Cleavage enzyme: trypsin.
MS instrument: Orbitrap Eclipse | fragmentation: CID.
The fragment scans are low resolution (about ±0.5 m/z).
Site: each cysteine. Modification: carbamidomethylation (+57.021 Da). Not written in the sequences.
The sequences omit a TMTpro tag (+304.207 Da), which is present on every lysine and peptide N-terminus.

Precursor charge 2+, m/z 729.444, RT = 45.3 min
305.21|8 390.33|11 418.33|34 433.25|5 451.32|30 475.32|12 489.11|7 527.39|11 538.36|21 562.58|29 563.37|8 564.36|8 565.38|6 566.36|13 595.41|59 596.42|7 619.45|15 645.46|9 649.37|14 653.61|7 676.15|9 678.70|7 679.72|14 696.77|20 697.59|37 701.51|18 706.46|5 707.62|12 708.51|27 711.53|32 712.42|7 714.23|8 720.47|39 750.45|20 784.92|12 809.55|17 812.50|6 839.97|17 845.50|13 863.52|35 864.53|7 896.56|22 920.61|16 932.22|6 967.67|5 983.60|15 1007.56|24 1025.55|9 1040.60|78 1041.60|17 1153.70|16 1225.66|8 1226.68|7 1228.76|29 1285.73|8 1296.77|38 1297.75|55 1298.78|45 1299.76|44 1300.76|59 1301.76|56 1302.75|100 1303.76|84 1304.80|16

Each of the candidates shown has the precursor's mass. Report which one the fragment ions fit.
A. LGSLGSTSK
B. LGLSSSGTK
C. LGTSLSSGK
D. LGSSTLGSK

The answer is LGSSTLGSK, option D. Matched b and y ions stand at 10 for A, 7 for B, 8 for C and 16 for D.

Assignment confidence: 0.99
Matched peaks: 390.33: a1; 418.33: b1; 433.25: y1-18; 451.32: y1; 475.32: b2; 538.36: y2; 595.41: y3; 596.42: y3+i; 649.37: b4; 708.51: y4; 720.47: precursor-18^2; 750.45: b5; 809.55: y5; 845.50: b6-18; 863.52: b6; 864.53: b6+i; 896.56: y6; 920.61: b7; 983.60: y7; 1007.56: b8; 1040.60: y8; 1041.60: y8+i